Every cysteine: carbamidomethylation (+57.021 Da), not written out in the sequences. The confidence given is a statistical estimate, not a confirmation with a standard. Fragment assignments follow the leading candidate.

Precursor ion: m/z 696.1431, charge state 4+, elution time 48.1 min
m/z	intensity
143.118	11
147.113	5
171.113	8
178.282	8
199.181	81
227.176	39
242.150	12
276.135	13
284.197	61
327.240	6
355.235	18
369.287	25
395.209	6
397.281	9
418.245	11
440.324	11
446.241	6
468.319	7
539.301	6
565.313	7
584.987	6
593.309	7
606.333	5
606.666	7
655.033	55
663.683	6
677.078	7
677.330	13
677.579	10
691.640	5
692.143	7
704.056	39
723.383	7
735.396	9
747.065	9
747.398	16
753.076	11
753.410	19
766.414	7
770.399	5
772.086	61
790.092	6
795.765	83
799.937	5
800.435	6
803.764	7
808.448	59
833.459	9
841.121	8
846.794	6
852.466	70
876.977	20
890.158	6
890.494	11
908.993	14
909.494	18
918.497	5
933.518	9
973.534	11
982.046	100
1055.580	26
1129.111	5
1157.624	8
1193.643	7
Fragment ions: 147.113 is y1; 808.448 is y13(2+); 539.301 is y13(3+); 876.977 is y14(2+); 584.987 is y14(3+); 933.518 is y15(2+); 982.046 is y16(2+); 655.033 is y16(3+); 1055.580 is y17(2+); 704.056 is y17(3+); 1129.111 is y18(2+); 753.076 is y18(3+); 1157.624 is y19(2+); 772.086 is y19(3+); 795.765 is y20(3+); 833.459 is y21(3+); 852.466 is y22(3+); 890.158 is y23(3+); 227.176 is b2; 284.197 is b3; 397.281 is b4; 468.319 is b5; 799.937 is y13-17(2+); 973.534 is y16-17(2+); 918.497 is b17-18(2+); 199.181 is a2; 369.287 is a4; 440.324 is a5; 691.640 is precursor-18(4+); 143.118 is int LG-28; 171.113 is int LG; 242.150 is int GLA; 276.135 is int AGF; 355.235 is int LGLA; 753.410 is y18(3+) M+1; 800.435 is y13-17(2+) M+1; 890.494 is y23(3+) M+1
Top candidate: LLGLAGFFPLHPMMITNAERLRRK
P(correct): 0.99
Formula: C127H209N37O29S2; Calculated monoisotopic mass: 2780.5458 Da; Mass error: -0.9 ppm; Cleavages seen: 12 of 23; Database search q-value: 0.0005; Species: Homo sapiens; Observed mass: 2780.543 Da; Residues whose order the peaks leave open: P12-R23

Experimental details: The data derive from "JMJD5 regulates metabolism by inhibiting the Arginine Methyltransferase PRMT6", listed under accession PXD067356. Species in the dataset: Homo sapiens and Mus musculus. The sample: genotype: JMJD5 catalytically dead mutant. Digestion enzyme: trypsin. Data were collected with HCD fragmentation on Orbitrap Fusion Lumos.